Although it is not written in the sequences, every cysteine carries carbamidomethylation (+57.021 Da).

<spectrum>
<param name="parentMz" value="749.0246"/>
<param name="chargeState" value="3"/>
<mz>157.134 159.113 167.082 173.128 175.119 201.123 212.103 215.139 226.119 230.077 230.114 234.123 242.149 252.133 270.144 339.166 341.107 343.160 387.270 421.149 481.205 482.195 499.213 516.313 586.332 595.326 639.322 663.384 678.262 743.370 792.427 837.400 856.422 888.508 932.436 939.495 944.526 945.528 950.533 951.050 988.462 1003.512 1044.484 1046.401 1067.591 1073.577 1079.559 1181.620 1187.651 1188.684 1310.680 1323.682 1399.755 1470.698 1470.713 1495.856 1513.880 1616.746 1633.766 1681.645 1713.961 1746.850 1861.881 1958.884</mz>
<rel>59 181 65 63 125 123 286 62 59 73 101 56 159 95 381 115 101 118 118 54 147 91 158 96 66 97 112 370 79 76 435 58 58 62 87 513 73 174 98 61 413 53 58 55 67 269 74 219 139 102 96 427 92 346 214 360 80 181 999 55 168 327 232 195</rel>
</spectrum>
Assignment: (fo)-IQNDIYCENKFEFELVR
Reliability: 45%
Measured neutral mass: 2244.052 Da
Peak labels: y1 = 175.119, internal ND = 230.077, a2 = 242.149, b2-H2O = 252.133, b2 = 270.144, internal NDI = 343.160, y3 = 387.270, b4-H2O = 481.205, b4-NH3 = 482.195, b4 = 499.213, y4 = 516.313, y5 = 663.384, y6 = 792.427, y7 = 939.495, y15 2+ = 988.462, y8 = 1067.591, y9 = 1181.620, y10 = 1310.680, y11 = 1470.698, y12-NH3 = 1616.746, y12 = 1633.766, y13 = 1746.850, y14 = 1861.881, y15-NH3 = 1958.884

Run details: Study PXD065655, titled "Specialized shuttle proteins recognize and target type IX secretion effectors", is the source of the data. The sample analysed here came from Flavobacterium johnsoniae. Sample conditions: strain: CJ1827 (streptomycin-resistant derivative of ATCC 17061); material: cell lysate; medium: Casitone Yeast Extract (CYE); extract: anti-GFP co-immunoprecipitation after DSSO cross-linking. Protein cleavage by trypsin. Source instrument: Q Exactive Plus. Fragment m/z values are singly charged equivalents where a charge could be assigned, and as recorded otherwise.